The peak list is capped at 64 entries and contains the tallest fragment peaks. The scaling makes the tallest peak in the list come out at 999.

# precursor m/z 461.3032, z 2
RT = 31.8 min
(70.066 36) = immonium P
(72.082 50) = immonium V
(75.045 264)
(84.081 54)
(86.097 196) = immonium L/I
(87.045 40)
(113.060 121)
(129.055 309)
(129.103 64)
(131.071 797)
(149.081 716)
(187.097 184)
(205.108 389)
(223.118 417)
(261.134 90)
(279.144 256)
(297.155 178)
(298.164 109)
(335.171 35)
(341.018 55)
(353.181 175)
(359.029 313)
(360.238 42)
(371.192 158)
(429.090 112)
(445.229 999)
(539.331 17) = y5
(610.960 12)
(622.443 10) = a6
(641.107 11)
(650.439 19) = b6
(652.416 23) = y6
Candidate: IRLVPAPR (confidence 90%)
Formula: C42H76N14O9
Calculated mass: 920.5920 Da
Backbone bonds with an ion: 3 of 7
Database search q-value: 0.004
Species: Plasmodium falciparum

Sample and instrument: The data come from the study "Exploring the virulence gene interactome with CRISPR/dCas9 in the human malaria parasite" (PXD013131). Sample from Plasmodium falciparum 3D7. Sample conditions: strain: 3D7. Proteins were cut into peptides with trypsin. Spectra were recorded on Q Exactive HF-X using HCD fragmentation.